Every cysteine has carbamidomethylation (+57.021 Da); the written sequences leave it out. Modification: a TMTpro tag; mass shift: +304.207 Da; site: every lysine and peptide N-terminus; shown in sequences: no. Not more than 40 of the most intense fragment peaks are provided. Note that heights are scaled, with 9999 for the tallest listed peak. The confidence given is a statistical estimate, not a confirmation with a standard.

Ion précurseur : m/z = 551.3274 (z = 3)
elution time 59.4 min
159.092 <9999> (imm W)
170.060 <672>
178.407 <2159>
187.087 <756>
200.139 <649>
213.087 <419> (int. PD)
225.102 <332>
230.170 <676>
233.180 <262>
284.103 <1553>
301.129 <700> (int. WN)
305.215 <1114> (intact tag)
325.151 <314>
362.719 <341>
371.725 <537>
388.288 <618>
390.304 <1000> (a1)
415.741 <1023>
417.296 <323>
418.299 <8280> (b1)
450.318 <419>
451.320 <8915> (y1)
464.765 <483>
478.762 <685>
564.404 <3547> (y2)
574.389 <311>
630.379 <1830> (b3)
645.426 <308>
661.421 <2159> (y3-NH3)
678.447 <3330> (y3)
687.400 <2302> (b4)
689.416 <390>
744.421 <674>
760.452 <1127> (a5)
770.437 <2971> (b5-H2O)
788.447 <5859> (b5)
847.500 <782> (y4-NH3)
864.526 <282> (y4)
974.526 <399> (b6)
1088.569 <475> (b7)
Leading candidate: LPDGTWNLK (secure)
Formula: C64[13C]14H124N14[15N]4O20
Theoretical neutral mass: 1650.9590 Da
Error: +0.8 ppm
Matched intensity: 80%
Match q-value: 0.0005
Protein: Dual specificity tyrosine-phosphorylation-regulated kinase 1A (DYRK1A, Q13627)
Location: 398-406
Observed mass: 1650.960 Da
Residues whose order the peaks leave open: P2-D3

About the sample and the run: In terms of species, the sample is from Homo sapiens. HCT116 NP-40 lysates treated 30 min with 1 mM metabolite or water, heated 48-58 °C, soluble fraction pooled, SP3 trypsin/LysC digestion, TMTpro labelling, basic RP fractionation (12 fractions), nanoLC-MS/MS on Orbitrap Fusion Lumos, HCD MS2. Sample conditions: strain: HCT116; material: cell lysate; extract: soluble fraction after 48-58 °C heat gradient; multiplexed treatments: water control, O-acetyl-ADP-ribose, ADP-ribose, nicotinamide, NAD, AMP (1 mM each). Cleaved with trypsin. Recorded with HCD fragmentation (instrument: Orbitrap Fusion Lumos).